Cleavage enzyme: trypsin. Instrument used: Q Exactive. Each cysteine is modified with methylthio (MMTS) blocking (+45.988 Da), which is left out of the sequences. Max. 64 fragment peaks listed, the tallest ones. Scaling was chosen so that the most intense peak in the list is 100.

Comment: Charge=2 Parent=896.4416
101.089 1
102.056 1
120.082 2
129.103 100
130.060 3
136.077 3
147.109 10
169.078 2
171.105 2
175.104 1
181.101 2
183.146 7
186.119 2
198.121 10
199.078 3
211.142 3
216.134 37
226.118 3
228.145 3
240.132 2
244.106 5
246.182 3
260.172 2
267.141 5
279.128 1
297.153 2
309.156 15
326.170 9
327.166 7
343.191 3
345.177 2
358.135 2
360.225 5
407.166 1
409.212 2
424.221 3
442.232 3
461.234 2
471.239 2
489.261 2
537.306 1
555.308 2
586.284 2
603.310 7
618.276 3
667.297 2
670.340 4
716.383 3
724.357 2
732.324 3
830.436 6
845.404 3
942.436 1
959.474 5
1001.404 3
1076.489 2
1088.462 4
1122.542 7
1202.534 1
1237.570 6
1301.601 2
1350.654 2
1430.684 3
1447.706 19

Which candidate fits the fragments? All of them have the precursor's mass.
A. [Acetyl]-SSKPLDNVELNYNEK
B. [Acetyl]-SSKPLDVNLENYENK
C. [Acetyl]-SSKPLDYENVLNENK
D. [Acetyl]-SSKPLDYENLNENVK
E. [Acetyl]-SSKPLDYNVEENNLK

The peptide is [Acetyl]-SSKPLDYENLNENVK (D). b and y ions matched: 10 for A, 10 for B, 13 for C, 15 for D and 10 for E.

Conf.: almost certain
Ion assignments: 102.06 [a1], 129.10 [y1-H2O], 136.08 [imm(Y)], 246.18 [y2], 326.17 [int PLD], 327.17 [b3-H2O], 345.18 [b3], 358.14 [int NEN], 360.23 [y3], 424.22 [b4-H2O], 442.23 [b4], 471.24 [y8-H2O++], 537.31 [b5-H2O], 555.31 [b5], 586.28 [y5-NH3], 603.31 [y5], 618.28 [int PLDYE], 670.34 [b6], 724.36 [y12++], 732.32 [int PLDYEN], 830.44 [y7], 959.47 [y8], 1076.49 [b9], 1122.54 [y9], 1237.57 [y10], 1350.65 [y11], 1430.68 [y12-NH3], 1447.71 [y12]